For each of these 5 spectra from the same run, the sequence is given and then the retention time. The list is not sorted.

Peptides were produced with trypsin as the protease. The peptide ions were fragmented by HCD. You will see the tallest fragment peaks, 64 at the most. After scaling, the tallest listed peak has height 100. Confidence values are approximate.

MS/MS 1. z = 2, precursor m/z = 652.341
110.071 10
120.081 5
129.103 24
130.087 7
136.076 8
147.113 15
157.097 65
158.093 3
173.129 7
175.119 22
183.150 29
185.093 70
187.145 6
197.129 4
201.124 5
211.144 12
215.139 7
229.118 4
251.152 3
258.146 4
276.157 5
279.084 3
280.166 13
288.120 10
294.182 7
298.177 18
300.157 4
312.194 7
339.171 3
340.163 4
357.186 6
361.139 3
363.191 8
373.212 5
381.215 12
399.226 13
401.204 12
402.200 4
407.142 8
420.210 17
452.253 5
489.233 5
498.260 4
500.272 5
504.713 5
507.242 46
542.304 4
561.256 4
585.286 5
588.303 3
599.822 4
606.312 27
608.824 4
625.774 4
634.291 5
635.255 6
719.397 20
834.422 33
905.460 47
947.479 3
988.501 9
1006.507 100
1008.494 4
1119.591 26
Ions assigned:
m/z 129.103: y1-H2O
m/z 130.087: y1-NH3
m/z 147.113: y1
m/z 157.097: a2
m/z 183.150: int. PI-CO
m/z 185.093: b2
m/z 187.145: int. IT-CO
m/z 197.129: int. IT-H2O
m/z 201.124: int. DI-CO
m/z 211.144: int. PI
m/z 215.139: int. IT
m/z 229.118: int. DI
m/z 258.146: y2-H2O
m/z 276.157: y2
m/z 280.166: b3-H2O
m/z 288.120: int. TAD
m/z 294.182: int. PIT-H2O
m/z 298.177: b3
m/z 300.157: int. ADI
m/z 312.194: int. PIT
m/z 361.139: int. SGSE
m/z 363.191: y3
m/z 381.215: b4-H2O
m/z 399.226: b4
m/z 401.204: int. ITAD
m/z 402.200: y4-H2O
m/z 420.210: y4
m/z 452.253: b5-H2O
m/z 489.233: y5-H2O
m/z 498.260: int. PITAD
m/z 507.242: y5
m/z 585.286: b6
m/z 588.303: y6-H2O
m/z 599.822: y12-H2O++
m/z 606.312: y6
m/z 608.824: y12++
m/z 719.397: y7
m/z 834.422: y8
m/z 905.460: y9
m/z 988.501: y10-H2O
m/z 1006.507: y10
m/z 1119.591: y11
Best candidate: SPITADIVSGSEK
Confidence: almost certain, 99%
RT (min): 33.1

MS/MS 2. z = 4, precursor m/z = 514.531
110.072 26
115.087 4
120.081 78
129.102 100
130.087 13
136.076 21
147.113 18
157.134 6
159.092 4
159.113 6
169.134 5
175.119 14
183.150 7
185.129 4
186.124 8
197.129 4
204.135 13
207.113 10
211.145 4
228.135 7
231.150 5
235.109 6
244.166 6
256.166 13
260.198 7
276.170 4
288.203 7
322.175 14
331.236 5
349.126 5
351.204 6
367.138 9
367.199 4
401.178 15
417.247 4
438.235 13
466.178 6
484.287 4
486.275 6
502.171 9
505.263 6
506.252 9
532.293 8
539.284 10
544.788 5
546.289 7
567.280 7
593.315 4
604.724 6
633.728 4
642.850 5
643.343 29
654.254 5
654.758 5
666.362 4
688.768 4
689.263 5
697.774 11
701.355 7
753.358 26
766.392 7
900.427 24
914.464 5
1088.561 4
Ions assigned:
m/z 110.072: Imm-H
m/z 120.081: Imm-F
m/z 175.119: y1
m/z 288.203: y2
m/z 322.175: y5++
m/z 417.247: y3
m/z 484.287: y8++
m/z 532.293: b4
m/z 544.788: b9++
m/z 546.289: y4
m/z 593.315: b10++
m/z 642.850: b11++
m/z 643.343: y5
m/z 766.392: b6
m/z 1088.561: b9
Best candidate: LRFDFSHGKPVKPEELR
Confidence: almost certain, 99%
Looks chimeric with: KFWESFGK (2+, m/z 514.76): y1 147.113, y2 204.135, b2 276.170, y3 351.204, y4 438.235, y5 567.280, y6 753.358, y7 900.427
RT (min): 29.3

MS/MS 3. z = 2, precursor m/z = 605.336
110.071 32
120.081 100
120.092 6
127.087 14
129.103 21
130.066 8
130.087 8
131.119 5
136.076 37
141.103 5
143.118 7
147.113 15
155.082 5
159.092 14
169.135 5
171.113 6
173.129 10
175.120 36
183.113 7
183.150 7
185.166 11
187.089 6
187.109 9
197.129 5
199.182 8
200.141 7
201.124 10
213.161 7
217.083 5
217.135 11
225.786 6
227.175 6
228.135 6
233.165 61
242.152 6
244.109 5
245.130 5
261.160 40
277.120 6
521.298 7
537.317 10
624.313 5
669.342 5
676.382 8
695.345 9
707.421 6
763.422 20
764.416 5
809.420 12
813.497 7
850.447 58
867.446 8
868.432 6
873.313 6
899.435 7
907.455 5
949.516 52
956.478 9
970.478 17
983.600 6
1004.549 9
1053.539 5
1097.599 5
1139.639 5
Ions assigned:
m/z 120.081: Imm-F
m/z 175.120: y1
m/z 185.166: int. LV-CO
m/z 187.109: int. VS
m/z 213.161: int. LV
m/z 233.165: a2
m/z 261.160: b2
m/z 676.382: y6
m/z 763.422: y7
m/z 850.447: y8
m/z 949.516: y9
Best candidate: FLVSSASMVLR
Confidence: almost certain, 99%
RT (min): 48.2

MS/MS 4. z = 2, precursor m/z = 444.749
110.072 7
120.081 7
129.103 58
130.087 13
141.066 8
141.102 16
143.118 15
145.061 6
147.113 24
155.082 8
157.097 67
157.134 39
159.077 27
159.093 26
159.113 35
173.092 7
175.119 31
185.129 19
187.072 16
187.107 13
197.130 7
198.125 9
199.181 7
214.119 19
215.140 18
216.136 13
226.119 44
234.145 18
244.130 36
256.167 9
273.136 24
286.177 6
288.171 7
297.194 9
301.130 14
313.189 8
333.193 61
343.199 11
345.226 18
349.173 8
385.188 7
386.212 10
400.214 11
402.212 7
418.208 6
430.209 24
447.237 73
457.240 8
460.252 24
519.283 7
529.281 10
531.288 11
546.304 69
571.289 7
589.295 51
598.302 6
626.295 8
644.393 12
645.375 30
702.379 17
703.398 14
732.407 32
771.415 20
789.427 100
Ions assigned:
m/z 129.103: a2
m/z 130.087: y1-NH3
m/z 145.061: int. GS
m/z 147.113: y1
m/z 157.097: b2
m/z 159.093: Imm-W
m/z 159.113: int. SV-CO
m/z 187.107: int. SV
m/z 214.119: int. VN
m/z 216.136: a3
m/z 226.119: b3-H2O
m/z 244.130: b3
m/z 273.136: int. NW-CO
m/z 286.177: int. SVV
m/z 301.130: int. NW
m/z 313.189: int. VVN
m/z 333.193: y2
m/z 343.199: b4
m/z 386.212: y7-H2O++
m/z 430.209: y3-NH3
m/z 447.237: y3
m/z 529.281: y4-NH3
m/z 546.304: y4
m/z 645.375: y5
m/z 732.407: y6
m/z 771.415: y7-H2O
m/z 789.427: y7
Best candidate: VGSVVNWK
Confidence: almost certain, 99%
RT (min): 27.0

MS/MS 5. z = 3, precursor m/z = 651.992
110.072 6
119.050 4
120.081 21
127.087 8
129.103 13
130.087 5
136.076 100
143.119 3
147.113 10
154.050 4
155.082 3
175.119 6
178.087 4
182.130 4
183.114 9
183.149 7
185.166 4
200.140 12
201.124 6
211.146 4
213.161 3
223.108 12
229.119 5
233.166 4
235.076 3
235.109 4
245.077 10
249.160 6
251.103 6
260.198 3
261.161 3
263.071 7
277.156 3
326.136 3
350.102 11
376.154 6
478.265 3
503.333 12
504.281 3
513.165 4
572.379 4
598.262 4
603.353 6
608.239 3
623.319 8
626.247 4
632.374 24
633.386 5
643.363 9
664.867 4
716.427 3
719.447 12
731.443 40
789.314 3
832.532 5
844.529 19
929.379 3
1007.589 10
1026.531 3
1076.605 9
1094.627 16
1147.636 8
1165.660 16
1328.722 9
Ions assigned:
m/z 129.103: y1-H2O
m/z 130.087: y1-NH3
m/z 136.076: Imm-Y
m/z 147.113: y1
m/z 183.114: int. SL-H2O
m/z 185.166: int. IV-CO
m/z 200.140: y3-NH3++
m/z 201.124: int. SL
m/z 213.161: int. IV
m/z 223.108: a2
m/z 229.119: int. DL
m/z 235.076: int. SM(ox)
m/z 235.109: int. YA
m/z 249.160: int. LY-CO
m/z 251.103: b2
m/z 263.071: int. M(ox)D
m/z 277.156: int. LY
m/z 350.102: int. SM(ox)D
m/z 376.154: int. M(ox)DL
m/z 503.333: y4
m/z 513.165: b4
m/z 608.239: b5-H2O
m/z 626.247: b5
m/z 632.374: y5
m/z 664.867: y11++
m/z 731.443: y6
m/z 789.314: b6
m/z 844.529: y7
m/z 929.379: b8-H2O
m/z 1007.589: y8
m/z 1076.605: y9-H2O
m/z 1094.627: y9
m/z 1165.660: y10
m/z 1328.722: y11
Best candidate: YSM(ox)DLYASYIVESLRK
Confidence: almost certain, 99%
RT (min): 51.2